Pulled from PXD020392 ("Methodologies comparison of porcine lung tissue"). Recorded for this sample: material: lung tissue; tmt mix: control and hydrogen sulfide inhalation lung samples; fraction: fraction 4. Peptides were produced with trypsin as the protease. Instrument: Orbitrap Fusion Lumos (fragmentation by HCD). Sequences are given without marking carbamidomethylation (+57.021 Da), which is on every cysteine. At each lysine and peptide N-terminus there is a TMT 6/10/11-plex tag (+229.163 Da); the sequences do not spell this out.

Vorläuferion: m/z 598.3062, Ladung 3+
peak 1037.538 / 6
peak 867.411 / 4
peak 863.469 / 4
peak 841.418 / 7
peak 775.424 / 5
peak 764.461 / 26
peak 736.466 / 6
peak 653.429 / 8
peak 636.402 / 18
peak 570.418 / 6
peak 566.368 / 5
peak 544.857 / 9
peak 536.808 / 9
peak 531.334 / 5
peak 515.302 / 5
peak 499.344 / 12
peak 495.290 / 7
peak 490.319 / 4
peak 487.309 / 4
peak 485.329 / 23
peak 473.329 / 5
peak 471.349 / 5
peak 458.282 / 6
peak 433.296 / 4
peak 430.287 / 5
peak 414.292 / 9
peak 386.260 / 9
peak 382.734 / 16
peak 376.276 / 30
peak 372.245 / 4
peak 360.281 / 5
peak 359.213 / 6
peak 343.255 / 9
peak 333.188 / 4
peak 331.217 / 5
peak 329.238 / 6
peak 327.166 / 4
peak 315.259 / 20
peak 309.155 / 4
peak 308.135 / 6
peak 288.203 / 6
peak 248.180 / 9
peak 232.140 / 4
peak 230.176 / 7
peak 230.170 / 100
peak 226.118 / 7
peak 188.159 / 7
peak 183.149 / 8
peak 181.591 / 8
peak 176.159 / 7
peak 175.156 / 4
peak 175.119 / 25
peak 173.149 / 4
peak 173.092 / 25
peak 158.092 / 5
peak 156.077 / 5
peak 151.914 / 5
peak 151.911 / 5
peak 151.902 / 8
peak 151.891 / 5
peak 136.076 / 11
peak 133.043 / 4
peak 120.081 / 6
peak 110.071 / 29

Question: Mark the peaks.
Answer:
* 173.092 = y2 +PG
* 329.238 = b1 +V
* 386.260 = b2 +G
* 499.344 = b3 +I
* 636.402 = b4 +H
* 764.461 = b5 +Q
* 382.734 = b5(2+)
* 495.290 = b7(2+) +PQ
* 536.808 = b8-H2O(2+)
* 471.349 = a3
* 736.466 = a5
* 309.155 = internal-PQT-H2O
* 327.166 = internal-PQT
* 110.071 = imm(H)
* 133.043 = imm(C(cam))
* 230.170 = tag ion

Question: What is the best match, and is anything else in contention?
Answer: VGIHQPQTCPICPG
Probability correct: 99%
Other possibilities: none